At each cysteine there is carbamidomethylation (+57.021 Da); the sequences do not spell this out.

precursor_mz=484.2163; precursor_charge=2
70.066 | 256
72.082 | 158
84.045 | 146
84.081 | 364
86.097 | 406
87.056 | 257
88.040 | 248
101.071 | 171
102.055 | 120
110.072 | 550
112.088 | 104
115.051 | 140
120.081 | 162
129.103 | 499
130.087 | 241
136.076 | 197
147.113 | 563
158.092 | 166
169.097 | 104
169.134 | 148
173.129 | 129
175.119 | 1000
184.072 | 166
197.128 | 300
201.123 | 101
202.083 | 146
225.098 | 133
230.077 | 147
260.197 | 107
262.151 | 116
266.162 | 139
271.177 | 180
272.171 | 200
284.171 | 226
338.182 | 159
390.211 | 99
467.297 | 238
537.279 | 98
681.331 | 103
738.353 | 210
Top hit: NDGGSFQSR
Estimated confidence: 0.99
Formula: C38H58N14O16
Calculated monoisotopic mass: 966.4155 Da
Share of listed intensity explained: 35%
Cleavages seen: 6 of 8
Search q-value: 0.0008
From protein: Kettin homolog (ketn-1, V6CLP5)
Residues: 784-792
Measured neutral mass: 966.418 Da
Residues the ladder does not order: N1-D2, G4-S5
Fragment matches:
mz,ion
175.119,y1+
262.151,y2+
390.211,y3+
537.279,y4+
681.331,y6+
738.353,y7+
230.077,b2+
158.092,y1-NH3+
87.056,a1+
202.083,a2+
84.045,imm. Q-NH3
88.040,imm. D
101.071,imm. Q
112.088,imm. R-NH3
120.081,imm. F

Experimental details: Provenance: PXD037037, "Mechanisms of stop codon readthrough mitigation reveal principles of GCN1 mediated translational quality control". Organisms in this study: Caenorhabditis elegans and Homo sapiens. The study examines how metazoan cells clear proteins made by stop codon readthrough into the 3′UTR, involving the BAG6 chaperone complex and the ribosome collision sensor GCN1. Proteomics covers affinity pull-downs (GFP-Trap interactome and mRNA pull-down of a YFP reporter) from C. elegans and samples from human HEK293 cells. The peptides come from proteins digested with trypsin. The instrument was Q Exactive HF, and the fragmentation method was HCD.